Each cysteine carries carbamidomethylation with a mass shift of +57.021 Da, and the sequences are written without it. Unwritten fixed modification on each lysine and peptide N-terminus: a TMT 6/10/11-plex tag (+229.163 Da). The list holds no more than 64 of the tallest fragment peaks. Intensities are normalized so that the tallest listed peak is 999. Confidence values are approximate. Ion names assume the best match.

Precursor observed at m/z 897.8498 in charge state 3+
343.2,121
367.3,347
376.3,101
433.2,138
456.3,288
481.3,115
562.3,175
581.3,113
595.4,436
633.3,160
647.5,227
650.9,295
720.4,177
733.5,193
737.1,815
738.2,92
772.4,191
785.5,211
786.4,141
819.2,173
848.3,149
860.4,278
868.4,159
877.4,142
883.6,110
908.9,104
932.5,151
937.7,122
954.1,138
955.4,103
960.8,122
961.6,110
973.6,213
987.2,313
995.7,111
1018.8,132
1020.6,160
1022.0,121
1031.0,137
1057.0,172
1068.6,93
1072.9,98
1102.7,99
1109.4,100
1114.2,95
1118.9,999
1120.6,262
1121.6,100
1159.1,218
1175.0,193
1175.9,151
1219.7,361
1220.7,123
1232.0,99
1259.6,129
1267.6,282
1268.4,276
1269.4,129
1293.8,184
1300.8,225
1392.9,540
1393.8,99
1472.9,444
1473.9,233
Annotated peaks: [(343.2, "b1"), (367.3, "y2²⁺"), (376.3, "y1"), (456.3, "b2"), (481.3, "y4²⁺"), (595.4, "y6²⁺"), (733.5, "y2"), (737.1, "y9²⁺"), (785.5, "b5"), (954.1, "y13²⁺"), (955.4, "b7-H2O"), (961.6, "y4"), (973.6, "b7"), (1118.9, "y16²⁺"), (1120.6, "b8"), (1121.6, "b8 13C"), (1219.7, "b9"), (1220.7, "b9 13C"), (1472.9, "y9"), (1473.9, "y9 13C")]
Sequences that fit:
1. LLPTMMGFVPADVELDKK (very high, 99%)
Modified residues: only the fixed ones
Calculated monoisotopic mass: 2690.5360 Da
Bonds covered: 10 of 17
Source protein: Liver carboxylesterase 1F (Ces1f, Q64573)
Residues: 357-374
Taxon: Rattus norvegicus
Neutral mass: 2690.528 Da
Peptide ends: one end was not made by the enzyme
Residues whose order the peaks leave open: P3-M5, M6-G7, P10-D12, V13-E14, L15-D16

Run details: Species: Rattus norvegicus. Liver homogenised, or plasma depleted of six abundant proteins; SDS denaturation, TCEP/iodoacetamide, acetone precipitation, trypsin/LysC digest, TMT labelling, high-pH reversed-phase fractionation into 8 fractions; nanoLC C18 75 cm, Orbitrap Fusion Lumos SPS-MS3. Experimental condition: strain: Han Wistar (RjHan:WI); time: 12 weeks on diet; diet: CDAA and CSAA animals mixed in one TMT plex. The proteins underwent trypsin digestion. The fragmentation method was CID, and the measurements were made on Orbitrap Fusion Lumos. Fragment tolerance: 0.5 m/z.